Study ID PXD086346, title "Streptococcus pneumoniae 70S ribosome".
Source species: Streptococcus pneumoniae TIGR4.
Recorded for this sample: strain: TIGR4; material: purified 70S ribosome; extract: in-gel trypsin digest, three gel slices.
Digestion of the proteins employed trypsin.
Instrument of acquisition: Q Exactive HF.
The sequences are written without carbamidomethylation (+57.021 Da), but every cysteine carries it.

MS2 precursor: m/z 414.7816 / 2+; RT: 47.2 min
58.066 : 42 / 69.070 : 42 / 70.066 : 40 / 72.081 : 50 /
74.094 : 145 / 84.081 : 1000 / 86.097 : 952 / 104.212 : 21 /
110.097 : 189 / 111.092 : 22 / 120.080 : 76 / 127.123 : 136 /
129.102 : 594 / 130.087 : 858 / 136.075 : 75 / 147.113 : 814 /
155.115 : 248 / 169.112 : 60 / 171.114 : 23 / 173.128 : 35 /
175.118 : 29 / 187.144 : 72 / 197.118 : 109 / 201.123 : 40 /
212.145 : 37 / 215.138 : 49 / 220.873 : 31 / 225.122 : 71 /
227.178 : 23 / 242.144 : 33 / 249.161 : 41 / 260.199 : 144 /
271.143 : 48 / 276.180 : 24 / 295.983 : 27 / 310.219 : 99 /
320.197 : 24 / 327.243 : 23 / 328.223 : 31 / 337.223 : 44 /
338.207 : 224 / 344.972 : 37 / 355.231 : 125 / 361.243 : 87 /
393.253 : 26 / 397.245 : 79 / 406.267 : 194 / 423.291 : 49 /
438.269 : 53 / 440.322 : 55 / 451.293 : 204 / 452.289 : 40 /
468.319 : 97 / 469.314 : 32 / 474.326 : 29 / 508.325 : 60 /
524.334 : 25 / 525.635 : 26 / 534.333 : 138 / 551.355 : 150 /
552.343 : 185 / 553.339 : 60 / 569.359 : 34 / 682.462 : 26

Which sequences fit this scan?
[Delta:H(2)C(2)]-KSLITIK
Confidence: 90%

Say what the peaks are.
- K-17 immonium, 84.081
- L/I immonium, 86.097
- y1-17, 130.087
- y1, 147.113
- y1-18, 129.102
- b1, 155.115
- b3-17, 338.207
- b4-17, 451.293
- precursor-17(2+), 406.267
- b5-17, 552.343
- b5-18, 551.355
- y2, 260.199
- a1, 127.123
- b3, 355.231
- b4, 468.319
- y3, 361.243
- internal IT-28, 187.144
- b2-17, 225.122
- a4, 440.322
- internal IT, 215.138
- b3-18, 337.223
- internal SL, 201.123
- internal SL-28, 173.128
- b5, 569.359
- internal LIT, 328.223
- y4, 474.326
- b6, 682.462
- b5-18(2+), 276.180
- a3, 327.243

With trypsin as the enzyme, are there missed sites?
The number of missed sites is 1: after K1.

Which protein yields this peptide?
Large ribosomal subunit protein uL3 (rplC, Q97SV5), residues 195 to 201.